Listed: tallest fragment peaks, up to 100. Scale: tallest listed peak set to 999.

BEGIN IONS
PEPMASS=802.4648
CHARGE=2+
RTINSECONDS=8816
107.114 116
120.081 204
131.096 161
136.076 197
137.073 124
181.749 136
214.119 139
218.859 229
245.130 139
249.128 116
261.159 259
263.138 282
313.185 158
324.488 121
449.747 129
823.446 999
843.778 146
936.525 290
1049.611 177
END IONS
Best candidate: VVNLELLPQPPQTR
Certainty: 0.90
Formula: C72H122N20O21
Monoisotopic mass: 1602.9093 Da
Mass error: +3.6 ppm
Share of listed intensity explained: 39%
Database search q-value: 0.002
Order taken from the database: V1-N3, L4-E5, P8-R14
Assignments: 823.446 -> y7+, 936.525 -> y8+, 1049.611 -> y9+, 313.185 -> b3+

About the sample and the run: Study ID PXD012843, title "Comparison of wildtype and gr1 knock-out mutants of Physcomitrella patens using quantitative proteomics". Species sampled: Physcomitrium patens. Sample conditions: material: protonema; treatment: low light; mixed genotypes: wild type background (plastid roGFP2 sensor line) and gr1 knockout. The protease here was trypsin. Instrument: Q Exactive (fragmentation by HCD).